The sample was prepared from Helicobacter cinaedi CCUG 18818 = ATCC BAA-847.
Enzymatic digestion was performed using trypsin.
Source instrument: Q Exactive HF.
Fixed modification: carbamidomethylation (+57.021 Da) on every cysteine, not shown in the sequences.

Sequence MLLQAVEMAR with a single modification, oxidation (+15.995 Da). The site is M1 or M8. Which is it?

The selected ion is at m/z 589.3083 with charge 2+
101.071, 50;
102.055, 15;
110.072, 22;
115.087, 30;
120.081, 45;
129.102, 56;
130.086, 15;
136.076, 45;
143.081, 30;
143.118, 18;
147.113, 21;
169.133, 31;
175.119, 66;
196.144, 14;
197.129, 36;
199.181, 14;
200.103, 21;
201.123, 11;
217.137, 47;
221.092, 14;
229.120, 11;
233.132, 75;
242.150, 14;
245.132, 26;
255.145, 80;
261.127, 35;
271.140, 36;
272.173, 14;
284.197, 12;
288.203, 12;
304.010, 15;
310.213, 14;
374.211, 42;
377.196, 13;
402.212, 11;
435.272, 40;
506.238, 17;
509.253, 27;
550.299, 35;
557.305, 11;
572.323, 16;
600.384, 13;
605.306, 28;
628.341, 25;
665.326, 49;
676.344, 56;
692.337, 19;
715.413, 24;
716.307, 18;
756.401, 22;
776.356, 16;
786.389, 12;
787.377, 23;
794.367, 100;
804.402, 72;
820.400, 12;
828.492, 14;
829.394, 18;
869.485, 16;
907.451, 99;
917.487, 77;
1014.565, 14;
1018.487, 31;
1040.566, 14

The modification resides on M1; written in full, M(+15.99)LLQAVEMAR. The fragment evidence, y6 at 676.344, y7 at 804.402 and y8 at 917.487, agrees with M1 but not with M8.

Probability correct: 99%
Peak labels: imm(Q) at 101.07, imm(E) at 102.06, y1 at 175.12, b2-CH4SO at 197.13, a2 at 233.13, b2 at 261.13, b3-CH4SO at 310.21, b3 at 374.21, y3 at 377.20, y4 at 506.24, precursor-CH4SO++ at 557.31, y5 at 605.31, y6 at 676.34, y7-H2O at 786.39, y7-NH3 at 787.38, y7 at 804.40, y8 at 917.49
Likely co-fragmented peptide: AAQIEDDFLR (2+), giving b2 at 143.08, b3 at 271.14, y2 at 288.20, y3 at 435.27, y4 at 550.30, y5 at 665.33, y6 at 794.37, y7 at 907.45